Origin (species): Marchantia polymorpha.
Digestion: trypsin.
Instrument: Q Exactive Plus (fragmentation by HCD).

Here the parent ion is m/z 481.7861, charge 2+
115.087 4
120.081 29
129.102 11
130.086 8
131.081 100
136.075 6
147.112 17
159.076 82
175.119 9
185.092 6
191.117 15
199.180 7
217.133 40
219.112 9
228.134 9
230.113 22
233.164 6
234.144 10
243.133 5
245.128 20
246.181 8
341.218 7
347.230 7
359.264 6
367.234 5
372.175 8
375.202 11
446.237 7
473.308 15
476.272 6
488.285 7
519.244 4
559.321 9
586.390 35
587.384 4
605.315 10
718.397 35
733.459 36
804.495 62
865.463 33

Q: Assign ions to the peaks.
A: 147.112 (y1 +K), 246.181 (y2 +V), 359.264 (y3 +L), 473.308 (y4 +N), 586.390 (y5 +L), 733.459 (y6 +F), 367.234 (y6++), 804.495 (y7 +A), 159.076 (b2 +SA), 230.113 (b3 +A), 129.102 (y1-H2O), 130.086 (y1-NH3), 131.081 (a2), 191.117 (int AF-CO), 219.112 (int AF), 228.134 (int LN), 341.218 (int LNL), 375.202 (int FLN), 446.237 (int AFLN), 488.285 (int FLNL), 120.081 (imm F)

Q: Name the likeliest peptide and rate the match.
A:
* SAAFLNLVK - 99%

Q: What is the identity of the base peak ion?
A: At m/z 131.081 the ion is a2, which denotes the first 2 residues (SA), charge 1+, minus CO.

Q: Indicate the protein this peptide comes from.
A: RNA-polymerase II-associated protein 3-like C-terminal domain-containing protein (Mp_5g17360, A0AAF6BJB7), residues 52 to 60 (not unique: other genes encoding it, 1).

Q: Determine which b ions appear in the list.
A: b2 and b3.

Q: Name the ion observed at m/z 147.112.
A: The signal at m/z 147.112 corresponds to y1, namely the last residue (K), charge 1+.